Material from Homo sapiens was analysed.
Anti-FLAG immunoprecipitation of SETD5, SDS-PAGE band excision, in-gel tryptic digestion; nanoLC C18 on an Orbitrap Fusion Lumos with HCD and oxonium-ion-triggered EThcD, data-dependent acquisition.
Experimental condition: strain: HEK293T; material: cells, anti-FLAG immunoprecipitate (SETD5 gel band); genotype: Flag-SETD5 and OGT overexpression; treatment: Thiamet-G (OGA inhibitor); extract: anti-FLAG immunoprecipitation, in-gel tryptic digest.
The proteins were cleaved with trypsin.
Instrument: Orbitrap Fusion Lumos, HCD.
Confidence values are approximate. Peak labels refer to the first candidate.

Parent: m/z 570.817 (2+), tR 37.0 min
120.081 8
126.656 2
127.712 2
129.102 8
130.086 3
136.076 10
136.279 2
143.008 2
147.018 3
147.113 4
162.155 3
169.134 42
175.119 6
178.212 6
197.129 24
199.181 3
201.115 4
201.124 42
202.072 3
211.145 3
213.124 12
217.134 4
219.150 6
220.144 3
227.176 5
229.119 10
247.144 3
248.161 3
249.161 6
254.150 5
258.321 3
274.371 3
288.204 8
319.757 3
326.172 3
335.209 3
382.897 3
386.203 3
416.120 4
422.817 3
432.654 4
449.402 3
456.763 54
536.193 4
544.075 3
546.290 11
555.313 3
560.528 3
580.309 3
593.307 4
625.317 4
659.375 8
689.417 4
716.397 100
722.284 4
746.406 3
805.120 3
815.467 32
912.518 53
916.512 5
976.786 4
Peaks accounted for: y1 +R (175.119); y2 +L (288.204); y4 +EE (546.290); y5 +L (659.375); y6 +G (716.397); y7 +V (815.467); y8 +P (912.518); y8++ (456.763); b2 +DL (229.119); b3 +P (326.172); a2 (201.124); int. PV-CO (169.134); int. PV (197.129); int. LP (211.145); int. PVG (254.150)
Match: DLPVGLEELR
Confidence in the match: 0.99
Modifications: none; Formula: C50H85N13O17; Calculated mass: 1139.6186 Da; Matched intensity: 68%; Bond coverage: 7 of 9; Neutral mass: 1139.619 Da; Residues whose order the peaks leave open: D1-L2